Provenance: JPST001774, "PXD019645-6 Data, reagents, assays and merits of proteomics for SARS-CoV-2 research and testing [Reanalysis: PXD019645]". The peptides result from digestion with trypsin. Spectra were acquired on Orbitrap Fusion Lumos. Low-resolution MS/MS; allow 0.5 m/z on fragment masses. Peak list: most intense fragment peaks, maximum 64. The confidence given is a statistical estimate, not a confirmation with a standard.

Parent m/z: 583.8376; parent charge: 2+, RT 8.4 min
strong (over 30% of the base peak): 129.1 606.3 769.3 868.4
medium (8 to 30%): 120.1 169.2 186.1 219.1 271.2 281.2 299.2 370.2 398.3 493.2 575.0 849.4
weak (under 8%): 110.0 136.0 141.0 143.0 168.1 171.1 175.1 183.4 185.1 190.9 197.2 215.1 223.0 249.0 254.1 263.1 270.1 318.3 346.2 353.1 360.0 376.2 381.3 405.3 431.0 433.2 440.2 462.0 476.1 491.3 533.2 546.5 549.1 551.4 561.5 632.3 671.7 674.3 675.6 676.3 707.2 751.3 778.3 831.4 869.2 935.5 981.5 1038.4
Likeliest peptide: KGIVYIFNGR, probability 0.50; KGLVYIFNGR, probability 0.50
Precursor neutral mass: 1165.661 Da
Assignments (top candidate): 175.1 -> y1, 346.2 -> y3, 493.2 -> y4, 606.3 -> y5, 769.3 -> y6, 868.4 -> y7, 981.5 -> y8, 491.3 -> y8 2+, 186.1 -> b2, 299.2 -> b3, 398.3 -> b4, 935.5 -> b8, 215.1 -> y2-NH3, 476.1 -> y4-NH3, 168.1 -> b2-H2O, 169.2 -> b2-NH3, 381.3 -> b4-NH3, 271.2 -> a3, 370.2 -> a4, 281.2 -> b3-H2O or b5 2+, 575.0 -> p-H2O 2+, 120.1 -> imm. F, 136.0 -> imm. Y, 869.2 -> y7 isotope